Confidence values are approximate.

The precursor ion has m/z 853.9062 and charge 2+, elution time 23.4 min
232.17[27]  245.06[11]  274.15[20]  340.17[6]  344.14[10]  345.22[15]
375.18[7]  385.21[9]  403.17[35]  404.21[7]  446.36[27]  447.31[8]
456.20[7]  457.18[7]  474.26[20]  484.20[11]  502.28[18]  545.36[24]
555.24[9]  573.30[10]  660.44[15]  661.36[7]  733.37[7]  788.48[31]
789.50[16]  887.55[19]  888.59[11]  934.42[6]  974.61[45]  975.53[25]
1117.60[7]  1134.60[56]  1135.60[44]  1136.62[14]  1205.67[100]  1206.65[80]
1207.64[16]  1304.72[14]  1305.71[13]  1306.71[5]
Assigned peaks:
- 1205.67: y_11
- 1206.65: y_11 isotope
- 1134.60: y_10
- 974.61: y_9
- 1135.60: y_10 isotope
- 403.17: b_4
- 788.48: y_7
- 446.36: y_4
- 232.17: y_2
- 975.53: y_9 isotope
- 545.36: y_5
- 274.15: b_3
- 474.26: a_5
- 887.55: y_8
- 502.28: b_5
- 789.50: y_7 isotope
- 660.44: y_6
- 345.22: y_3
- 1304.72: y_12
- 1305.71: y_12 isotope
- 888.59: y_8 isotope
- 484.20: b_5-H2O
- 573.30: b_6
- 555.24: b_6-H2O
- 385.21: b_4-H2O
- 447.31: y_4 isotope
- 375.18: a_4
- 1117.60: y_10-NH3
- 404.21: b_4 isotope
- 733.37: b_7
- 661.36: y_6 isotope
Ranked matches:
- TGDEVAC[Carbamidomethyl]SVQDVTIGR | 99%
Error: +2.2 ppm
Bonds covered: 12 of 15
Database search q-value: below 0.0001
Protein: Probable translation initiation factor IF-2 (infB, A9A2Z7)
Protein positions: 526-541
Protein's organism: Nitrosopumilus maritimus
Observed mass: 1705.798 Da

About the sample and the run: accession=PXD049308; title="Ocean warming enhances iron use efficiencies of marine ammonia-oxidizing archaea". Species sampled: Nitrosopumilus maritimus SCM1. Recorded for this sample: strain: SCM1; material: whole cells; medium: trace metal clean medium with 1 mM ammonia. The protein sample was treated with trypsin for digestion. Note that the instrument was Orbitrap Fusion. Fragment tolerance: 0.5 m/z.